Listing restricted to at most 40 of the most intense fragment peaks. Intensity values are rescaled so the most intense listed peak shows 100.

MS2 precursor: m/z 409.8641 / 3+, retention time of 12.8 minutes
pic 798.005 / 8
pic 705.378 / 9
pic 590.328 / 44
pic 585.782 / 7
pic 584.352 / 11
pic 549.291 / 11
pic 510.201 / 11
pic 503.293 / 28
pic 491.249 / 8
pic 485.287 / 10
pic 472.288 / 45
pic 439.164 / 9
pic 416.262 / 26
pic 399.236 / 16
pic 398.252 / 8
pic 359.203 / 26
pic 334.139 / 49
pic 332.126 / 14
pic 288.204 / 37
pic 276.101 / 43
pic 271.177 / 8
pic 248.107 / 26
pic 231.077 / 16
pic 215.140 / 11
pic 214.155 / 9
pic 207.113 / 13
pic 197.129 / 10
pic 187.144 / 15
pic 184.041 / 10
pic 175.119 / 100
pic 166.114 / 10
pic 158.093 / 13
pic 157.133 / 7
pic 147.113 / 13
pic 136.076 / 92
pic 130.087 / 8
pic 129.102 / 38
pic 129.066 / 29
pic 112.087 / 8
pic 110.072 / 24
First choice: TC[Propionamide]YAQSSQIR (moderate, 75%)
Peak identities: immonium R-17 112.09 | immonium Y 136.08 | y1-17 158.09 | y1 175.12 | a2 248.11 | y2-17 271.18 | b2 276.10 | y2 288.20 | y3-18 398.25 | y3-17 399.24 | y3 416.26 | b3 439.16 | y4-18 485.29 | y4 503.29 | b4 510.20 | y5 590.33

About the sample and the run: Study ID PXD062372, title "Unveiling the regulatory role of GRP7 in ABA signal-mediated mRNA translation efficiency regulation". The sample under study is from Arabidopsis thaliana. Anti-FLAG immunoprecipitation from three-day-old seedlings; elution in SDS buffer, Coomassie gel, in-gel DTT reduction, iodoacetamide alkylation, trypsin digestion, acetonitrile peptide extraction; nanoLC-MS/MS on Q Exactive. The peptides result from digestion with trypsin. Fragmentation used: HCD.